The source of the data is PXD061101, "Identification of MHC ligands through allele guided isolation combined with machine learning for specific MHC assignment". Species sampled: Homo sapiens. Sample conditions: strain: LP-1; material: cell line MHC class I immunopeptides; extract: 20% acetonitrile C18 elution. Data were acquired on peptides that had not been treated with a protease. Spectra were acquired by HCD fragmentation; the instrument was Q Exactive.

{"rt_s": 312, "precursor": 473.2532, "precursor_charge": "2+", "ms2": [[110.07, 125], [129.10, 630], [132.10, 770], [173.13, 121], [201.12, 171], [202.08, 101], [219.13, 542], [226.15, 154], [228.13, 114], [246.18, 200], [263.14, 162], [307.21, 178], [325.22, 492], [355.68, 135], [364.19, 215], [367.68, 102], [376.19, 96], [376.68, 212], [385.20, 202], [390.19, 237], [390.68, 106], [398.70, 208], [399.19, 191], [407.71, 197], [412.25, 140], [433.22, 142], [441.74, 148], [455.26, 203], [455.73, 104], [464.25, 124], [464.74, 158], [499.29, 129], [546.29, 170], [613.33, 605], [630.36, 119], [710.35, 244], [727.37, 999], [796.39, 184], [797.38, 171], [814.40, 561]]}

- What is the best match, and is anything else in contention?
  1. KPVSSNNSL [very high, 99%]

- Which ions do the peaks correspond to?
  {"y1": 132.10, "y2-H2O": 201.12, "SN internal": 202.08, "y2": 219.13, "b2": 226.15, "b3-H2O": 307.21, "b3": 325.22, "b7-NH3^2": 355.68, "b7^2": 364.19, "b8-H2O^2": 398.70, "b8-NH3^2": 399.19, "b8^2": 407.71, "b4": 412.25, "precursor-H2O^2": 464.25, "precursor-NH3^2": 464.74, "b5": 499.29, "b6": 613.33, "b7-NH3": 710.35, "b7": 727.37, "b8-H2O": 796.39, "b8-NH3": 797.38, "b8": 814.40}